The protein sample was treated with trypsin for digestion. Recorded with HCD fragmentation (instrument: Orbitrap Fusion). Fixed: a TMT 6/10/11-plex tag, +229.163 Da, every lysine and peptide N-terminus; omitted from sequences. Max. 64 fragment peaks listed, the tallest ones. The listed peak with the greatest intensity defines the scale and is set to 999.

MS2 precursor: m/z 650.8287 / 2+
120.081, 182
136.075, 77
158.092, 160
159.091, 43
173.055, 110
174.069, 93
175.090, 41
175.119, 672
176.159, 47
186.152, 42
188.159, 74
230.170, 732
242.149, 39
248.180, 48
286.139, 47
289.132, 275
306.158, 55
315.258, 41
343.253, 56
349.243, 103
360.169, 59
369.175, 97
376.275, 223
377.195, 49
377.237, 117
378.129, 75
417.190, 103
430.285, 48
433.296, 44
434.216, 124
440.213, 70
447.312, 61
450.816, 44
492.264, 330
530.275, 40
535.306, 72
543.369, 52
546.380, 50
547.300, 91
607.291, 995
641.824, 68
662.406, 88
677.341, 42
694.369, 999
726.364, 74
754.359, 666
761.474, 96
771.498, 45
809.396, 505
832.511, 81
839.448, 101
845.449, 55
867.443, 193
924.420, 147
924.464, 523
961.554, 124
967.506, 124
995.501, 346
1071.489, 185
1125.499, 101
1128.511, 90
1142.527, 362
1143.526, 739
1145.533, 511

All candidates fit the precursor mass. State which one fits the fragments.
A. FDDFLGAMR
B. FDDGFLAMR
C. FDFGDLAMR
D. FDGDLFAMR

Option A, FDDFLGAMR. Tally of matched b and y ions: 15 for A, 11 for B, 9 for C and 9 for D.

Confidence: almost certain, 99%
Peak identities: 175.119: y1, 306.158: y2, 377.195: y3, 434.216: y4, 547.300: y5, 694.369: y6, 809.396: y7, 924.420: y8, 377.237: b1, 492.264: b2, 607.291: b3, 754.359: b4, 867.443: b5, 924.464: b6, 995.501: b7, 158.092: y1-NH3, 289.132: y2-NH3, 360.169: y3-NH3, 417.190: y4-NH3, 530.275: y5-NH3, 677.341: y6-NH3, 349.243: a1, 726.364: a4, 839.448: a5, 967.506: a7, 641.824: precursor-H2O++, 242.149: internal-LGA, 378.129: internal-DDF, 120.081: imm. F, 230.170: whole tag